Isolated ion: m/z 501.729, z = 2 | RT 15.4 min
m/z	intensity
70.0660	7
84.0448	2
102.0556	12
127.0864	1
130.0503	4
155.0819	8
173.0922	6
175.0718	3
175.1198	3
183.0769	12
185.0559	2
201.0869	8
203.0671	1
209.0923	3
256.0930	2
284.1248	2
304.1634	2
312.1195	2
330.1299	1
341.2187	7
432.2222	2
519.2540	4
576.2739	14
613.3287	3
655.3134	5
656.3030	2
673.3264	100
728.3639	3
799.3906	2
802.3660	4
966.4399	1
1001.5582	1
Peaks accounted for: 175.1198 (y1 +R) | 304.1634 (y2 +E) | 432.2222 (y3 +Q) | 519.2540 (y4 +S) | 576.2739 (y5 +G) | 673.3264 (y6 +P) | 802.3660 (y7 +E) | 201.0869 (b2 +EA) | 330.1299 (b3 +E) | 655.3134 (y6-H2O) | 656.3030 (y6-NH3) | 183.0769 (b2-H2O) | 312.1195 (b3-H2O) | 102.0556 (a1) | 173.0922 (a2) | 127.0864 (internal PG-CO) | 155.0819 (internal PG) | 284.1248 (internal EPG) | 70.0660 (imm(P)) | 84.0448 (imm(E-H2O))
Suggested sequence: EAEPGSQER 99%
Molecular formula: C39H63N13O18 | Explained intensity: 86% | Bond coverage: 7 of 8 | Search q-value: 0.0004 | From protein: Kinesin light chain 2 (KLC2, Q9H0B6) | Residues: 49-57 | Species: Homo sapiens | Observed mass: 1001.443 Da | Order not shown by the fragments: E1-A2

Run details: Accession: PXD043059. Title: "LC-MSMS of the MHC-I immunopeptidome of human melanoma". Material from Homo sapiens was analysed. Sample details: extract: MHC class I immunoprecipitated peptides. Keep in mind that nobody digested this sample with a protease before measuring it. Spectrometer: orbitrap.